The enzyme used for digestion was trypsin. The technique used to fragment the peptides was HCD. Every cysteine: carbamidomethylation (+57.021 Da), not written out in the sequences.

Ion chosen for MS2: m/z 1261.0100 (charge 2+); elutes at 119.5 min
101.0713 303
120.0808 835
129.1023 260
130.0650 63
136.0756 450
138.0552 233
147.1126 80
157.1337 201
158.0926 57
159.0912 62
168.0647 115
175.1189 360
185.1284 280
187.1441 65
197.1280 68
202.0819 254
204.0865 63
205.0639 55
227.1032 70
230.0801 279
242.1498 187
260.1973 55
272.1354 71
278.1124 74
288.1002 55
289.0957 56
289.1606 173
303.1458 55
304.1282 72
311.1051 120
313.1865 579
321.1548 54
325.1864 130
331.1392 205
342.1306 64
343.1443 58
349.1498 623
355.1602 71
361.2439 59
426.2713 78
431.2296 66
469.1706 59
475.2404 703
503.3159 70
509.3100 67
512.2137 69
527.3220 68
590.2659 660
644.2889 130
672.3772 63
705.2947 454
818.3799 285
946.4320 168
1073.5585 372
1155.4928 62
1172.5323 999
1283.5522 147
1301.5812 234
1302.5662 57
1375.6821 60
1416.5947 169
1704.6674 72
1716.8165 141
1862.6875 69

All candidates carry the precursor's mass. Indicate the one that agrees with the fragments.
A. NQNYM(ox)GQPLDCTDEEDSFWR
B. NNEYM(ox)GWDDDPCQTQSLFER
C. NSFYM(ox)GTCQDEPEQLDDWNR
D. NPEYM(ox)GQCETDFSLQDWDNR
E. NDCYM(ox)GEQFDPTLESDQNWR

NSFYM(ox)GTCQDEPEQLDDWNR, candidate C.

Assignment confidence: 99%
Peak assignments: 101.0713 [immonium Q] | 120.0808 [immonium F] | 136.0756 [immonium Y] | 158.0926 [y1-NH3] | 159.0912 [immonium W] | 175.1189 [y1] | 202.0819 [b2] | 205.0639 [internal M(ox)G] | 227.1032 [internal EP] | 242.1498 [internal QL] | 272.1354 [y2-NH3] | 289.0957 [internal CQ] | 289.1606 [y2] | 311.1051 [internal YM(ox)] | 321.1548 [a3] | 331.1392 [b3-H2O] | 342.1306 [internal DEP] | 349.1498 [b3] | 355.1602 [internal PEQ] | 469.1706 [internal YM(ox)GT] | 475.2404 [y3] | 512.2137 [b4] | 590.2659 [y4] | 705.2947 [y5] | 818.3799 [y6] | 946.4320 [y7] | 1155.4928 [y9-NH3] | 1172.5323 [y9] | 1283.5522 [y10-H2O] | 1301.5812 [y10] | 1416.5947 [y11]